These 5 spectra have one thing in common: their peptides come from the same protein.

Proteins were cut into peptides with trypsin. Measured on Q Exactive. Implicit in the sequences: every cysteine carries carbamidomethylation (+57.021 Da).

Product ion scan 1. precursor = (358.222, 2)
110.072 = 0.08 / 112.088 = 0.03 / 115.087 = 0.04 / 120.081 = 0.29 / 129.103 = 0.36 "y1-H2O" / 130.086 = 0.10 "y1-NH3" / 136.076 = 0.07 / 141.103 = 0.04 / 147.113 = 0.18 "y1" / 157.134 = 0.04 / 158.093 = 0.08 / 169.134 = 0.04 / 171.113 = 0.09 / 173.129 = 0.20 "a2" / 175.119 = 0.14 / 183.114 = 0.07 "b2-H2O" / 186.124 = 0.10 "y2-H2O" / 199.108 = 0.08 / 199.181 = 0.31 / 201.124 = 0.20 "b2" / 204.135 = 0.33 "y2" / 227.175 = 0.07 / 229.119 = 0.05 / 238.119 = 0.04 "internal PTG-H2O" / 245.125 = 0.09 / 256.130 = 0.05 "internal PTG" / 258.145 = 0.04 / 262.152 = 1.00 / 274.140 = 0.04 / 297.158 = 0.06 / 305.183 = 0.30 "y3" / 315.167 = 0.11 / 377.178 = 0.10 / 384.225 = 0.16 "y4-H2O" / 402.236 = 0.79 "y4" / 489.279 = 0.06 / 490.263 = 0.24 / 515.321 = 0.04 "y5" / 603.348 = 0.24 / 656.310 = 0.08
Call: LSIPTGK
Conf.: near certain, 99%
Alternatives: none close

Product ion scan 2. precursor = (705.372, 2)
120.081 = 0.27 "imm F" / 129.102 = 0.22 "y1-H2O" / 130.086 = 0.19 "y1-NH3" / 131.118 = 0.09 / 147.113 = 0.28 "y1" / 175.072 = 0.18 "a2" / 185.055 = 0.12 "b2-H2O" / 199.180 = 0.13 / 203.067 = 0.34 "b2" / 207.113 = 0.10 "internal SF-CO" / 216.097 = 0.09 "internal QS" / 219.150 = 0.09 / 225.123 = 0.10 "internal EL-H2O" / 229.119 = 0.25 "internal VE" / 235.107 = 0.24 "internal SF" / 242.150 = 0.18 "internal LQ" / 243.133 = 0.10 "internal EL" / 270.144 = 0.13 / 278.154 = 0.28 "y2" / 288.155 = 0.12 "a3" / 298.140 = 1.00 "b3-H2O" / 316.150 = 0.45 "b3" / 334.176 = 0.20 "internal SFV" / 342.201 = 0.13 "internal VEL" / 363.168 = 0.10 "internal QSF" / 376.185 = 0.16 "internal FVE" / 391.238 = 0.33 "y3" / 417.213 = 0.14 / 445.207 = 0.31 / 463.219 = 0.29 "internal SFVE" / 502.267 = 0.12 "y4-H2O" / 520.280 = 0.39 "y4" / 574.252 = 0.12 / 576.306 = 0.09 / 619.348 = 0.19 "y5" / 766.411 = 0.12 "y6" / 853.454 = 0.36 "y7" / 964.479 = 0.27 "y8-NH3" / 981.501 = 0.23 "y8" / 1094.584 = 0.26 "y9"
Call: DSILQSFVELMK
Conf.: near certain, 99%
Alternatives: none close

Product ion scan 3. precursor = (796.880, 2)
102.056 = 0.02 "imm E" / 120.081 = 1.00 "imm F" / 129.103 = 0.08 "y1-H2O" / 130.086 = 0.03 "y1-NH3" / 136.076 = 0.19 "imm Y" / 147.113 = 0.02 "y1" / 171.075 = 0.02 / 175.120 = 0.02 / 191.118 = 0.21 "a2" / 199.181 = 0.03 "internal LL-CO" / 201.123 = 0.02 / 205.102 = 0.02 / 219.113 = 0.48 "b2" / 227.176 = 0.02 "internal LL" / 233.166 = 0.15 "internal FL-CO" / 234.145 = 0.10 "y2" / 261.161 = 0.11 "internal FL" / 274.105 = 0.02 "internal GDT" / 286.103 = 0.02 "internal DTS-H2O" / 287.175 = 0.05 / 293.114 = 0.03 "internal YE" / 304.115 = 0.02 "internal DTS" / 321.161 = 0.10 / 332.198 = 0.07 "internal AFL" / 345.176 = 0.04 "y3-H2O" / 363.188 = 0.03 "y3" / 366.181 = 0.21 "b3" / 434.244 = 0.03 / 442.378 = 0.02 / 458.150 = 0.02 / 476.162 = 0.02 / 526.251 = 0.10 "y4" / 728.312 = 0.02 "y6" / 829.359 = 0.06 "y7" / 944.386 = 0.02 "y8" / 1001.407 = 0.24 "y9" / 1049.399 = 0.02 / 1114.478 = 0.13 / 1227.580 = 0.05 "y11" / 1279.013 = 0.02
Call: FAFLLGDTSDYESK
Conf.: near certain, 99%
Alternatives: none close

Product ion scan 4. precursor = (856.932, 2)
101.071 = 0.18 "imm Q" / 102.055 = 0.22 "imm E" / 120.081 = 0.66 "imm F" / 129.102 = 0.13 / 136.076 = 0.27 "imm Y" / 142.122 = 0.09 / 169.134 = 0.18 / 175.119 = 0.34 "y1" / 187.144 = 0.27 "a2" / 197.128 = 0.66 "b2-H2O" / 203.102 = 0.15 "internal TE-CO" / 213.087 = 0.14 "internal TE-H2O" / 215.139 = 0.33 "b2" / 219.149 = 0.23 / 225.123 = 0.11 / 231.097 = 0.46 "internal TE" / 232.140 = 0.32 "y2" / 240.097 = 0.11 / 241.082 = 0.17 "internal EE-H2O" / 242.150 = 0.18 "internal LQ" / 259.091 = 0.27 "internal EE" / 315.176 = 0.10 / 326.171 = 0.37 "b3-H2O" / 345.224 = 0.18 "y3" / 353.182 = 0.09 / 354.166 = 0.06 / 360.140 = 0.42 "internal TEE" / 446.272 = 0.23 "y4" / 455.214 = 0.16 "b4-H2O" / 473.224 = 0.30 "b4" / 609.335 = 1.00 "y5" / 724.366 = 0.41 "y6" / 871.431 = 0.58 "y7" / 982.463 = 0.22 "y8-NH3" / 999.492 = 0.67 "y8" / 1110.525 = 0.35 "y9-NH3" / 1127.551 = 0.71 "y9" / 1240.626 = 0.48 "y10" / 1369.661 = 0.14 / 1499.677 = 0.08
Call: LTEELQQFDYTLGR
Conf.: near certain, 99%
Alternatives: none close

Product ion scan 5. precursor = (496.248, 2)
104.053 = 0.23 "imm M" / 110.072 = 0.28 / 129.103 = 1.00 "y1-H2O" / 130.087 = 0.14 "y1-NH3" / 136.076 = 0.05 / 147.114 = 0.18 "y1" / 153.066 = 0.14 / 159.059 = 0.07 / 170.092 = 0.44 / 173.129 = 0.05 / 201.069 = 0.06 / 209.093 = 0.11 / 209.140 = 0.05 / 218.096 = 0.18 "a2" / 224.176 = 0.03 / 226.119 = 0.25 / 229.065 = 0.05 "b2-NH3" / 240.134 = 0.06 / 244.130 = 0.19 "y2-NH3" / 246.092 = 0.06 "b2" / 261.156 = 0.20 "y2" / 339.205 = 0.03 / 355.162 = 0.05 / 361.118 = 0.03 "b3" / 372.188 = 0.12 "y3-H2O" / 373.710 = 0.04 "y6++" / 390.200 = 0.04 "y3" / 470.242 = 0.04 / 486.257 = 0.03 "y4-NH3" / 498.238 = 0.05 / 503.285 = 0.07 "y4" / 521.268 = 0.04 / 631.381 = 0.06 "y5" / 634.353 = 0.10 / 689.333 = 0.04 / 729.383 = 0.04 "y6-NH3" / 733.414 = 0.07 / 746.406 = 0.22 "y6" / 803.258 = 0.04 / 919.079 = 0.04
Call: NMDKIENK
Conf.: near certain, 99%
Alternatives: none close

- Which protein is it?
  SpoIIE family protein phosphatase (FUT82_11445, A0A0B7GXX5, Treponema phagedenis).

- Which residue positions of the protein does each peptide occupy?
  FAFLLGDTSDYESK (288-301), LTEELQQFDYTLGR (302-315), DSILQSFVELMK (316-327), LSIPTGK (357-363), NMDKIENK (482-489).

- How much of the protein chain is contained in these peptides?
  Sequence coverage is 8% (55 of 710 residues).